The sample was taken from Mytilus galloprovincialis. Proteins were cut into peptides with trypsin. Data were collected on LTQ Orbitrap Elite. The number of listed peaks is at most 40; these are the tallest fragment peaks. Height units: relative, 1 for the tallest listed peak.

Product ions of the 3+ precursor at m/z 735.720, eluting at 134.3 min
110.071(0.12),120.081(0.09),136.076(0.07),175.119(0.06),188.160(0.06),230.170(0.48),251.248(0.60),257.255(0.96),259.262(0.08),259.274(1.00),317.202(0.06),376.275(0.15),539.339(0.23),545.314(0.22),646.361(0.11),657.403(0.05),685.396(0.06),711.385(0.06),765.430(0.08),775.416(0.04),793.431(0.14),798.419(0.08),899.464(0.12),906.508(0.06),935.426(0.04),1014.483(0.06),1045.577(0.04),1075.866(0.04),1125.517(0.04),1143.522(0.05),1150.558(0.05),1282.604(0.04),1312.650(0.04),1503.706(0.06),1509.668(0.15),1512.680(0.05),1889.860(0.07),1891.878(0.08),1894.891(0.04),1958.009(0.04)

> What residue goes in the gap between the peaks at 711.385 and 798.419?
The gap equals 87.034 and corresponds to serine (S), which has a residue mass of 87.032.

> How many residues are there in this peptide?
Number of residues: 15.

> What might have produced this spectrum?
{"(tmt)-SLDTFIREDTSGDYK(tmt)": 0.99}

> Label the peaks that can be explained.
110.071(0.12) ?,120.081(0.09) Imm-F,136.076(0.07) Imm-Y,175.119(0.06) ?,188.160(0.06) ?,230.170(0.48) whole tag,251.248(0.60) ?,257.255(0.96) ?,259.262(0.08) ?,259.274(1.00) ?,317.202(0.06) b1,376.275(0.15) y1,539.339(0.23) y2,545.314(0.22) b3,646.361(0.11) b4,657.403(0.05) ?,685.396(0.06) ?,711.385(0.06) y4,765.430(0.08) a5,775.416(0.04) b5-H2O,793.431(0.14) b5,798.419(0.08) y5,899.464(0.12) y6,906.508(0.06) b6,935.426(0.04) ?,1014.483(0.06) y7,1045.577(0.04) b7-NH3,1075.866(0.04) ?,1125.517(0.04) y8-H2O,1143.522(0.05) y8,1150.558(0.05) ?,1282.604(0.04) y9-NH3,1312.650(0.04) ?,1503.706(0.06) ?,1509.668(0.15) ?,1512.680(0.05) ?,1889.860(0.07) ?,1891.878(0.08) ?,1894.891(0.04) ?,1958.009(0.04) ?